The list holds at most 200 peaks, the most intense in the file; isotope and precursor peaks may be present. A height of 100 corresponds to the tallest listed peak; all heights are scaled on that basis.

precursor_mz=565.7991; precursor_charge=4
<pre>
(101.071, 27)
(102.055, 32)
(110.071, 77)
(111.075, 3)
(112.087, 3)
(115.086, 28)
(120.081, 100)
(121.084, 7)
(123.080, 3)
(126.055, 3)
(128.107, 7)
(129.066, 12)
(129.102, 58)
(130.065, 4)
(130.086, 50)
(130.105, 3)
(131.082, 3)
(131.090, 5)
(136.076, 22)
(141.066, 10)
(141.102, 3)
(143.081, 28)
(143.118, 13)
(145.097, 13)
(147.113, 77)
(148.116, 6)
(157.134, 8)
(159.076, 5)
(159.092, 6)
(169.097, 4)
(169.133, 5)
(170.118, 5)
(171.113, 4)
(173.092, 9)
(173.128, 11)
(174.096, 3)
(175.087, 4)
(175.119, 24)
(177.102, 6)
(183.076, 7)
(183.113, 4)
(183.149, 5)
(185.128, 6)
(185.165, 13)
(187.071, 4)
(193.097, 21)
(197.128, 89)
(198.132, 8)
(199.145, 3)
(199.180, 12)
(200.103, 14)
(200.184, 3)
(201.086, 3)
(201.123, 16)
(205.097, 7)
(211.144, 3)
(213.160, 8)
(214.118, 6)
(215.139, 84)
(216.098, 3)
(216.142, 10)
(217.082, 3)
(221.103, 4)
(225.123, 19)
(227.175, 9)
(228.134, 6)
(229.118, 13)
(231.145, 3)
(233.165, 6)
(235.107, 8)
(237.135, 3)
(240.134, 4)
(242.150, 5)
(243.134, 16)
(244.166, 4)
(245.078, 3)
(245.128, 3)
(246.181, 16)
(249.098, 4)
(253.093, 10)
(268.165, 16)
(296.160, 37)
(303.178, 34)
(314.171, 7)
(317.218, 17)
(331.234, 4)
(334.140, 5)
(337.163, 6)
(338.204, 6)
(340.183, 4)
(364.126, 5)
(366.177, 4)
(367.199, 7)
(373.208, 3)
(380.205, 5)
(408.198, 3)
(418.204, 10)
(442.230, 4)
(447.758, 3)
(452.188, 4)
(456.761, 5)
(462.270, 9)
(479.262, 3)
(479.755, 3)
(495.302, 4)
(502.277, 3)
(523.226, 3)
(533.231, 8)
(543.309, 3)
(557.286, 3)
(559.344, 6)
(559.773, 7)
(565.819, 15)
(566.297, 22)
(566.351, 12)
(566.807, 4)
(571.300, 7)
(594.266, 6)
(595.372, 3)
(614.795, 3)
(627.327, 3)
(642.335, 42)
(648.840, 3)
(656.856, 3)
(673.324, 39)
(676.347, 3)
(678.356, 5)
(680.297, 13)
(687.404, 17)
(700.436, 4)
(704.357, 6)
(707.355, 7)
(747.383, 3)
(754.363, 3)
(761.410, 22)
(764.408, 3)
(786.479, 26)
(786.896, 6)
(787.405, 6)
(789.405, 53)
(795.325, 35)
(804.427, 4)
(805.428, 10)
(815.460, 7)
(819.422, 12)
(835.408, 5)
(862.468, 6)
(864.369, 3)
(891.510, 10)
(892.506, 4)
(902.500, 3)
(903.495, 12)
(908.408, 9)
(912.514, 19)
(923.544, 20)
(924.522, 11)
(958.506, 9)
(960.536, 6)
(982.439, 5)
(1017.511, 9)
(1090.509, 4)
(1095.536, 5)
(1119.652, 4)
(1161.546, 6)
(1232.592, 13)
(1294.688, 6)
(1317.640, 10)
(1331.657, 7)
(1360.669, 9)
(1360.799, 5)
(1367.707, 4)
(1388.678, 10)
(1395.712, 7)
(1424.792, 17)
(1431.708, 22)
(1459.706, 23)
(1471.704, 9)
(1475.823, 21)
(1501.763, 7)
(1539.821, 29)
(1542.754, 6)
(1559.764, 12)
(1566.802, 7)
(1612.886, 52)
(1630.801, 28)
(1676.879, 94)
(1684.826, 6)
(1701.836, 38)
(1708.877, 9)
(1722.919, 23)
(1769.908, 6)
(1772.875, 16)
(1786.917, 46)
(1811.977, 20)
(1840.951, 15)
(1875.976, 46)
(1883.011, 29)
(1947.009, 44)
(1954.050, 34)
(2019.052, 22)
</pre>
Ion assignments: 147.113 (y1), 246.181 (y2), 317.218 (y3), 559.344 (y5), 687.404 (y6), 786.479 (y7), 462.270 (y8²⁺), 1424.792 (y12), 1539.821 (y13), 1676.879 (y14), 1875.976 (y16), 1947.009 (y17), 243.134 (b2), 314.171 (b3), 1701.836 (b15), 129.102 (y1-H2O), 130.086 (y1-NH3), 1119.652 (y10-CH4SO), 1294.688 (y11-NH3), 1360.799 (y12-CH4SO), 1475.823 (y13-CH4SO), 761.410 (y13-H2O²⁺), 1612.886 (y14-CH4SO), 1786.917 (y15-H2O), 1811.977 (y16-CH4SO), 1883.011 (y17-CH4SO), 1954.050 (y18-CH4SO), 225.123 (b2-H2O), 296.160 (b3-H2O), 367.199 (b4-H2O), 1684.826 (b15-NH3), 102.055 (a1), 215.139 (a2), 214.118 (int AAA), 337.163 (int AQH), 366.177 (int HDL), 408.198 (int AAQH), 442.230 (int QIEA), 452.188 (int AQHD), 101.071 (imm. Q), 110.071 (imm. H), 111.075 (imm. H+i), 130.105 (y1-H2O+i), 131.090 (y1-NH3+i), 148.116 (y1+i), 216.142 (a2+i)
Peptide call: ELAAAQHDLQM[Oxidation]LHVQIEAVK
Match probability: 99%
Competing matches: none found
PTMs: oxidation on M11
Chemical formula: C98H162N28O31S
Precursor error: -0.4 ppm
Bonds covered: 13 of 19
Protein: Protein FLX-like 2 (LOC104228826, A0A1U7WZN3)
Neutral mass: 2259.167 Da
Order not shown by the fragments: E1-L2, A5-Q6, L9-L12, I16-E17

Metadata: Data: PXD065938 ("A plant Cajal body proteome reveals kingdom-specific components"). The sample under study is from Nicotiana benthamiana. The sample: material: leaf nuclear fractions and isolated Cajal bodies; extract: fluorescence-activated sorted nuclei and particles, crosslink reversed; method: label-free, Orbitrap Exploris 480, top20 HCD; pooled peak list. The peptides come from proteins digested with trypsin. Fragment peaks have been charge-reduced to 1+ wherever their charge could be determined.